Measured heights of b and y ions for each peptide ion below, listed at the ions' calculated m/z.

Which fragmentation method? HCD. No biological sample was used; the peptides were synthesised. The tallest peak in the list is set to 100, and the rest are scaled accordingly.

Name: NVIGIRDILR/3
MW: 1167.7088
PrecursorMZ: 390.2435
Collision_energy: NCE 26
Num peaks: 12
175.119 3 y1
214.119 7 b2
288.203 2 y2
327.203 1 b3
327.208 1 b6²⁺
336.711 2 y5²⁺
393.253 2 y6²⁺
401.287 3 y3
421.764 46 y7²⁺
478.306 100 y8²⁺
516.314 1 y4
527.840 8 y9²⁺

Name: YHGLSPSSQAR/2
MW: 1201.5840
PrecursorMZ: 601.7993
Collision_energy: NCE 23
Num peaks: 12
175.119 9 y1
301.130 82 b2
358.151 13 b3
471.235 21 b4
520.268 41 y10²⁺
548.279 6 y5
558.267 19 b5
645.331 31 y6
732.363 33 y7
845.448 9 y8
902.469 100 y9
957.442 1 b9

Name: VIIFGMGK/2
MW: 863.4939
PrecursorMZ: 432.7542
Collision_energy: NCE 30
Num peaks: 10
147.113 3 y1
204.134 22 y2
213.160 38 b2
326.244 2 b3
326.678 1 y6²⁺
335.175 12 y3
392.196 40 y4
539.265 52 y5
652.349 100 y6
765.433 15 y7

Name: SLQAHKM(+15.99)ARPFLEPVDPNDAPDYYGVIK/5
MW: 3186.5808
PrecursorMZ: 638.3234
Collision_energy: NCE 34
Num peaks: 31
147.113 11 y1
201.123 9 b2
260.197 9 y2
329.182 7 b3
359.265 2 y3
400.219 3 b4
416.287 13 y4
429.224 1 y7²⁺
466.255 5 b12³⁺
477.750 49 y8²⁺
509.270 18 b13³⁺
513.269 2 y9²⁺
520.277 2 b9²⁺
537.278 7 b5
541.621 8 b14³⁺
579.350 10 y5
612.986 5 b16³⁺
642.338 6 b11²⁺
645.337 1 b17³⁺
665.373 4 b6
698.880 15 b12²⁺
721.693 1 b19³⁺
742.413 16 y6
763.401 100 b13²⁺
811.927 5 b14²⁺
857.440 17 y7
861.461 16 b15²⁺
918.975 36 b16²⁺
954.493 46 y8
1025.530 3 y9
1140.557 2 y10

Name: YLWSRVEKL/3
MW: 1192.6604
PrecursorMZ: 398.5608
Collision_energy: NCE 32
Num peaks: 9
132.102 29 y1
260.197 17 y2
277.155 8 b2
366.224 15 y6²⁺
459.264 48 y7²⁺
515.806 15 y8²⁺
644.409 7 y5
731.441 100 y6
917.520 58 y7

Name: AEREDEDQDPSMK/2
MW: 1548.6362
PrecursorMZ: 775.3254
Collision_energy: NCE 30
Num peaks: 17
147.113 7 y1
278.153 12 y2
365.185 2 y3
462.238 88 y4
544.710 2 b9²⁺
577.265 1 y5
601.258 8 b5
636.752 2 b11²⁺
675.286 4 y11²⁺
705.324 5 y6
730.300 4 b6
845.327 17 b7
949.393 2 y8
973.386 2 b8
1088.413 100 b9
1272.497 7 b11
1403.538 5 b12

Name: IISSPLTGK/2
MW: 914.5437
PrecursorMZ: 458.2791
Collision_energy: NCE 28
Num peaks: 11
147.113 3 y1
204.134 2 y2
227.175 16 b2
305.182 8 y3
314.207 1 b3
401.737 1 y8²⁺
418.266 1 y4
515.319 19 y5
602.351 7 y6
689.383 100 y7
802.467 15 y8

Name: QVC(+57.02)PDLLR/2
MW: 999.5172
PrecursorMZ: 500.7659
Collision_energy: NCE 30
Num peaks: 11
175.119 19 y1
228.134 11 b2
288.203 6 y2
307.187 16 y5²⁺
387.202 16 y6²⁺
388.165 4 b3
401.287 23 y3
516.314 11 y4
613.367 100 y5
773.397 64 y6
872.466 5 y7

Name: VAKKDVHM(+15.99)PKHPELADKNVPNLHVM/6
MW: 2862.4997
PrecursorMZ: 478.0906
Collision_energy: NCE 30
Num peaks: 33
143.106 9 b4³⁺
150.058 73 y1
171.113 69 b2
249.127 29 y2
299.208 8 b3
309.169 4 b8³⁺
355.686 53 y6²⁺
384.218 11 b10³⁺
386.186 36 y3
389.732 32 b7²⁺
429.905 11 b11³⁺
462.242 64 y8²⁺
462.255 64 b12³⁺
463.250 43 b8²⁺
499.270 36 y4
505.270 41 b13³⁺
526.277 27 y14³⁺
542.964 25 b14³⁺
566.643 18 b15³⁺
575.824 16 b10²⁺
604.986 25 b16³⁺
613.313 25 y5
614.661 10 y16³⁺
619.322 18 y11²⁺
644.353 19 b11²⁺
647.684 23 b17³⁺
675.864 14 y12²⁺
685.698 14 b18³⁺
710.365 100 y6
757.401 10 b13²⁺
778.457 12 b7
849.461 11 b15²⁺
906.975 12 b16²⁺

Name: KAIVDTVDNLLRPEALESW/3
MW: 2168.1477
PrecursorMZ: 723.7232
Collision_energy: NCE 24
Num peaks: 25
200.139 1 b2
205.097 62 y1
292.129 67 y2
412.292 1 b4
421.172 4 y3
478.756 1 b9²⁺
527.319 2 b5
534.256 2 y4
535.298 1 b10²⁺
628.366 5 b6
669.891 15 b12²⁺
727.435 1 b7
782.938 5 b14²⁺
818.457 23 b15²⁺
831.388 4 y7
842.462 2 b8
874.999 40 b16²⁺
939.520 100 b17²⁺
956.505 3 b9
983.036 72 b18²⁺
987.489 3 y8
1069.589 2 b10
1100.573 2 y9
1182.673 1 b11
1338.774 3 b12